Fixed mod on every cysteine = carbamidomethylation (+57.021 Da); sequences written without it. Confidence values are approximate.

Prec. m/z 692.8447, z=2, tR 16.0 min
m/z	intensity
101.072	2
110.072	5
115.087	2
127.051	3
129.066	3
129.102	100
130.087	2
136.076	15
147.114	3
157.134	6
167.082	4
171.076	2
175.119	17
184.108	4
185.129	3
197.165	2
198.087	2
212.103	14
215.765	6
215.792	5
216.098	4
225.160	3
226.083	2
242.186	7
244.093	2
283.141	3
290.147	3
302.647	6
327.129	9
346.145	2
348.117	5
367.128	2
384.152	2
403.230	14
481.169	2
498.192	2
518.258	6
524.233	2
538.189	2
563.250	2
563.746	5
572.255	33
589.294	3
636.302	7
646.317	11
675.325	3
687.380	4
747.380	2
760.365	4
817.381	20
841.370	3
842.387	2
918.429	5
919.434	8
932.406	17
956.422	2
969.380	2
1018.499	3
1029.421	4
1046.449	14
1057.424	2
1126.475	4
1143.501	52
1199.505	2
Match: LKPNDGNGADLDR
P(correct): 99%
Modified residues: none
Molecular formula: C56H93N19O22
Calculated mass: 1383.6743 Da
Mass error: +0.4 ppm
Explained intensity: 53%
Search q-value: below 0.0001
Protein match: Nuclear migration protein nudC (EmuJ_000463400, A0A068Y2R1)
Organism: Echinococcus multilocularis
Order not fixed by the main ion series: none
Peak identities: 1143.501 = y_11 | 572.255 = y_11^2 | 817.381 = y_8 | 175.119 = y_1 | 932.406 = y_9 | 1046.449 = y_10 | 212.103 = int PN | 403.230 = y_3 | 646.317 = y_6 | 327.129 = int PND | 242.186 = b_2 | 636.302 = y_12^2 | 518.258 = y_4 | 563.746 = y_11-NH3^2 | 184.108 = int PN-CO | 1126.475 = y_11-NH3 | 1029.421 = y_10-NH3 | 760.365 = y_7 | 589.294 = y_5 | 129.066 = int GA | 290.147 = y_2 | 225.160 = b_2-NH3 | 563.250 = y_11-H2O^2 | 101.072 = int GA-CO | 244.093 = int GAD | 384.152 = int PNDG | 498.192 = int PNDGN

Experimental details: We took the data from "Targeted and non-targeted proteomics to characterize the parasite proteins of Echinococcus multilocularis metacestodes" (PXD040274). Species of origin: Echinococcus multilocularis. Protein cleavage by trypsin. Fragmentation mode: HCD.